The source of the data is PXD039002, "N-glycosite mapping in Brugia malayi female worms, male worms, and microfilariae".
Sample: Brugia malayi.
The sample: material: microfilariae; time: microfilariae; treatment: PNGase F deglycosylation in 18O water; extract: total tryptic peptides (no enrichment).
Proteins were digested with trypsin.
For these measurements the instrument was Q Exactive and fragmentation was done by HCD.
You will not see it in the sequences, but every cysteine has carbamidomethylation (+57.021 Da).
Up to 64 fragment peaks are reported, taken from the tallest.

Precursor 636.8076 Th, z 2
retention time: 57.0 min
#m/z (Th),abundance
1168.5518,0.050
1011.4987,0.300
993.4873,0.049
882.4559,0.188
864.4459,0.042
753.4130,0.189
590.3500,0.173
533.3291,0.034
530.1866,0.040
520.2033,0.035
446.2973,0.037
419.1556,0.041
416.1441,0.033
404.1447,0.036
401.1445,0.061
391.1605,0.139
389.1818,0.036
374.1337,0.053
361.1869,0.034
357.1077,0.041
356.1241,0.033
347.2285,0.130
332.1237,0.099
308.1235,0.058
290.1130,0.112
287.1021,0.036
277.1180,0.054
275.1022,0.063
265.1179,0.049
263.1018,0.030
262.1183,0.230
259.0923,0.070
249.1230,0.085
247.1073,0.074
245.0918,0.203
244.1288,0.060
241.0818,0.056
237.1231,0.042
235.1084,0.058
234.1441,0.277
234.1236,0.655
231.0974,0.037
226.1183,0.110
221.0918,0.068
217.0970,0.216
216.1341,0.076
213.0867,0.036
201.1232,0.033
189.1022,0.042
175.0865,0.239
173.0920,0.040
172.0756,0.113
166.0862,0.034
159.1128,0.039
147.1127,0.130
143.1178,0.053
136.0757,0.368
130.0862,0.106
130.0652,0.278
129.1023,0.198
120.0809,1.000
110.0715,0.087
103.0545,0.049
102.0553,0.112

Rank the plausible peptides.
  NFEEYGSVISK (0.99)

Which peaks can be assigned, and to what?
102.06 (E immonium), 120.08 (F immonium), 129.10 (y1-H2O), 130.09 (y1-NH3), 136.08 (Y immonium), 147.11 (y1), 201.12 (int. IS), 216.13 (y2-H2O), 221.09 (int. YG), 226.12 (int. GSV-H2O), 231.10 (int. EE-CO), 234.12 (a2), 234.14 (y2), 241.08 (int. EE-H2O), 244.13 (int. GSV), 245.09 (b2-NH3), 249.12 (int. FE-CO), 259.09 (int. EE), 262.12 (b2), 277.12 (int. FE), 290.11 (int. YGS-H2O), 308.12 (int. YGS), 347.23 (y3), 374.13 (b3-NH3), 391.16 (b3), 446.30 (y4), 520.20 (b4), 533.33 (y5), 590.35 (y6), 753.41 (y7), 864.45 (y8-H2O), 882.46 (y8), 993.49 (y9-H2O), 1011.50 (y9)

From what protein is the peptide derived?
BMA-UNC-44, isoform h (Bma-unc-44, A0A0J9XLP7), residues 2222 to 2232; it is shared, with other genes numbering 4.

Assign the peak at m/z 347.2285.
The peak at m/z 347.2285 comes from y3, that is, the last 3 residues (ISK), charge 1+.

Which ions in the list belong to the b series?
b2, b3 and b4.

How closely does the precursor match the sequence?
Error in ppm: -2.1 (calculated m/z 636.8090).